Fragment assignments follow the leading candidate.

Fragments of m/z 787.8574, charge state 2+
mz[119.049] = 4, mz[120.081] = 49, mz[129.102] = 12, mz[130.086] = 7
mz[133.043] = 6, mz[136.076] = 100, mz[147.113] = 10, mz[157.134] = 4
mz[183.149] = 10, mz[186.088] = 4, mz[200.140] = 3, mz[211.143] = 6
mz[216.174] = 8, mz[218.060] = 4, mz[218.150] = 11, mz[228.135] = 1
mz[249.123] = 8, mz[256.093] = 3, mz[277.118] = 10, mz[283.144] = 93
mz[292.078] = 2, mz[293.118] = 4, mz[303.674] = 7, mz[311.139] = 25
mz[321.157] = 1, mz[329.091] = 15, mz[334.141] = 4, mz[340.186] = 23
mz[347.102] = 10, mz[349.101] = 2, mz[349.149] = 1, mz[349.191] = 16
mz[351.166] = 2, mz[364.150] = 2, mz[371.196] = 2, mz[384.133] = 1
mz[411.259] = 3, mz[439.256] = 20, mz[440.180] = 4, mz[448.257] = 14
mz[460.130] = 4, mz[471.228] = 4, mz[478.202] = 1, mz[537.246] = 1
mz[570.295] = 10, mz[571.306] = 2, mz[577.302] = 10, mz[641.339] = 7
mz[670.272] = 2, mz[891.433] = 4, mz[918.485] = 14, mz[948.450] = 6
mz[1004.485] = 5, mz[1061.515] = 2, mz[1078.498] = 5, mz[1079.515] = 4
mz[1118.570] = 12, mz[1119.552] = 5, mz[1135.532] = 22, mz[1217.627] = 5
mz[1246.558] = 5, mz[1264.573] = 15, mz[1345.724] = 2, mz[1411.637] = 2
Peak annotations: 120.081: immonium F, 129.102: y1-H2O, 130.086: y1-NH3, 133.043: immonium C(cam), 136.076: immonium Y, 147.113: y1, 183.149: PI-CO internal, 200.140: y2-H2O, 211.143: PI internal, 218.060: GC[Carbamidomethyl] internal, 218.150: y2, 249.123: FE-CO internal, 277.118: FE internal, 283.144: a2, 292.078: C[Carbamidomethyl]M internal, 311.139: b2, 329.091: EGC[Carbamidomethyl]-H2O internal, 334.141: FEG internal, 340.186: PIE internal, 347.102: EGC[Carbamidomethyl] internal, 349.101: GC[Carbamidomethyl]M internal, 349.191: y3, 439.256: PIEV internal, 440.180: b3, 448.257: y4, 471.228: MPIE internal, 570.295: PIEVM internal, 577.302: y5, 918.485: y8, 1078.498: y9, 1135.532: y10, 1246.558: y11-H2O, 1264.573: y11, 1411.637: y12
Potential peptides:
1. YFEGC[Carbamidomethyl]MPIEVMAK, probability 0.99
Modified residues: carbamidomethylation on C5 | Chemical formula: C70H107N15O20S3 | Mass error: +1.5 ppm | Share of listed intensity explained: 83% | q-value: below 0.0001 | From protein: Methylenetetrahydrofolate--tRNA-(uracil-5-)-methyltransferase TrmFO (trmFO, P05428) | Position in protein: 223-235
Another precursor seems to contribute: ALYEAGVDVVKVGIGPGSIC[Carbamidomethyl]TTR/3 at m/z 788.08, with 537.246: y4, 891.433: y8, 948.450: y9, 1217.627: y12, 1345.724: y13

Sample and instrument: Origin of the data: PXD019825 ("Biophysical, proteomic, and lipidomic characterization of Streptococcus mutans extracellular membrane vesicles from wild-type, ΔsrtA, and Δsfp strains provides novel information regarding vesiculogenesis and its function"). Organism of origin: Streptococcus mutans serotype C. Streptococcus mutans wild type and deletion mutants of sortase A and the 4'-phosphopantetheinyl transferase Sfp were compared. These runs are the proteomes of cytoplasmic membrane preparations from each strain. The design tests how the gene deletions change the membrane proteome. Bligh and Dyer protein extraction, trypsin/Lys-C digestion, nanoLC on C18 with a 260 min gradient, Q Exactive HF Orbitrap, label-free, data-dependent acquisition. Experimental condition: material: cytoplasmic membrane; medium: Terleckyj defined medium; genotype: wild type. Protein digestion was performed with trypsin. Acquisition was done on Q Exactive HF.